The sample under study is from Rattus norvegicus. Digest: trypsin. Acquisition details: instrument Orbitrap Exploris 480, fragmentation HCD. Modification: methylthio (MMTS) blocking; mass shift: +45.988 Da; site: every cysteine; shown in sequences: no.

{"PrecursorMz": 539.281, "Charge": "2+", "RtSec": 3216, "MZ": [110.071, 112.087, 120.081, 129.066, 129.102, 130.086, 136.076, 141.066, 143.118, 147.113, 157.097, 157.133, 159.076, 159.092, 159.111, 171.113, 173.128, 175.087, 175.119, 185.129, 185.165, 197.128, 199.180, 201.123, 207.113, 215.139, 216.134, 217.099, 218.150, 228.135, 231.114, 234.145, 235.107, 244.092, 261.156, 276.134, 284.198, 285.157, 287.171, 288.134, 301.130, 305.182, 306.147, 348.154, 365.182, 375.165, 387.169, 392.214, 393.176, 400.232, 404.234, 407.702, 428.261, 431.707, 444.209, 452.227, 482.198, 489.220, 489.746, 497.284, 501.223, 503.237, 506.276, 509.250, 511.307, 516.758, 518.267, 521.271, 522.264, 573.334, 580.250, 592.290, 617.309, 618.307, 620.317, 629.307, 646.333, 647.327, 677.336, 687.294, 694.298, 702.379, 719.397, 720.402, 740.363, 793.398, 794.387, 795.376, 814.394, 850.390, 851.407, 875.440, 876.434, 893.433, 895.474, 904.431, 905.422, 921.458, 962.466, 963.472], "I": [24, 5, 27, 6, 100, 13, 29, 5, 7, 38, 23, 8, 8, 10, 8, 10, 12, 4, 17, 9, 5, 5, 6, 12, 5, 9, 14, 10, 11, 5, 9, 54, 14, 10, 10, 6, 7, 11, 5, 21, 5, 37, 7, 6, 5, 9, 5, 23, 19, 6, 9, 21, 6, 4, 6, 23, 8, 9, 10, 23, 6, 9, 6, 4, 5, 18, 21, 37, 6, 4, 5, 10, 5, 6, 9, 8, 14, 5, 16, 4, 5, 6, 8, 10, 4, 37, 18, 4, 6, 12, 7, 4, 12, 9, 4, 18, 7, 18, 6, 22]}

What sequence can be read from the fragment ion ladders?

A neutral mass of 1076.547 Da follows from the precursor at m/z 539.281 with charge 2+.

y ions: C-terminus first, starting mass water plus a proton (19.018):
y1 147.113: +128.095 = K
y2 218.150: +71.037 = A
y3 404.234: +186.084 = W
y4 518.267: +114.033 = N
y5 646.333: +128.066 = Q
y6 793.398: +147.065 = F
y7 921.458: +128.060 = Q
Intact peptide (MH+) less the final y ion: 156.10 = possibly R, or G + V (order not shown)

b series read N-terminus first; origin at a proton (1.007):
b ion 157.097: +156.090 = possibly R, or G + V (order not shown)
b ion 285.157: +128.060 = Q

Together the steps give <gap 156.090>QFQNWAK, with each open stretch written as its mass.

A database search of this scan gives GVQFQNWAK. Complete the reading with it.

- GV: calculated 156.090, observed 156.090
The whole peptide comes to 1076.540 Da, against 1076.547 measured.

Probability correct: 0.99
Matched peaks:
- y1, 147.113
- y2, 218.150
- y3, 404.234
- y4, 518.267
- y5, 646.333
- y6, 793.398
- y7, 921.458
- b2, 157.097
- b3, 285.157
- y1-NH3, 130.086
- y2-NH3, 201.123
- y5-NH3, 629.307
- y7-NH3, 904.431
- a2, 129.102
- immonium F, 120.081
- immonium W, 159.092